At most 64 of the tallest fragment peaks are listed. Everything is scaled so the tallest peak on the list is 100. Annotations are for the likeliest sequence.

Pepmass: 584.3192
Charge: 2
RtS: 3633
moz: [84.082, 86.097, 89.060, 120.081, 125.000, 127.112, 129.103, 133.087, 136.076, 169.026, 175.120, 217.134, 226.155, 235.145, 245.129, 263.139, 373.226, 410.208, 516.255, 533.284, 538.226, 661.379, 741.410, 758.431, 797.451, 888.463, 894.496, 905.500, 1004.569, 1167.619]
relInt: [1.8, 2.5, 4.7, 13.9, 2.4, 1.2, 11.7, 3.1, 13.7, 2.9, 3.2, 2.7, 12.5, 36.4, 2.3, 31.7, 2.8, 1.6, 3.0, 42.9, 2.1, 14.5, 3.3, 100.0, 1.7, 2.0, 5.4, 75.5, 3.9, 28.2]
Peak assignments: 175.12 is y1, 533.28 is y4, 661.38 is y5, 758.43 is y6, 905.50 is y7, 1004.57 is y8, 263.14 is b2, 410.21 is b3, 516.26 is y4-17, 741.41 is y6-17, 245.13 is b2-18, 235.15 is a2, 226.16 is int PK, 373.23 is int FPK, 84.08 is imm(K-17), 120.08 is imm(F), 136.08 is imm(Y)
Match: YVFPKPFNR (99%)
Formula: C58H82N14O12
Error: +0.2 ppm
Species: Homo sapiens
Order not fixed by the main ion series: P6-N8

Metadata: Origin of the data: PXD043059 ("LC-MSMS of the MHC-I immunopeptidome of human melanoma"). Sample species: Homo sapiens. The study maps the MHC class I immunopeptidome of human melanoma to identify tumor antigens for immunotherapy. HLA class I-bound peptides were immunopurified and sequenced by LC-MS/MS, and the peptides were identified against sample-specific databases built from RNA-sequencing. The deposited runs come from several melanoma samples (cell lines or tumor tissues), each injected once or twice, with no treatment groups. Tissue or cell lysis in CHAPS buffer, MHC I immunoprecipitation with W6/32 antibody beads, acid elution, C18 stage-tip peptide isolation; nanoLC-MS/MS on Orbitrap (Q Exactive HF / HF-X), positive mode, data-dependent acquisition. Recorded for this sample: extract: MHC class I immunoprecipitated peptides. No enzymatic digestion preceded the measurement of these peptides.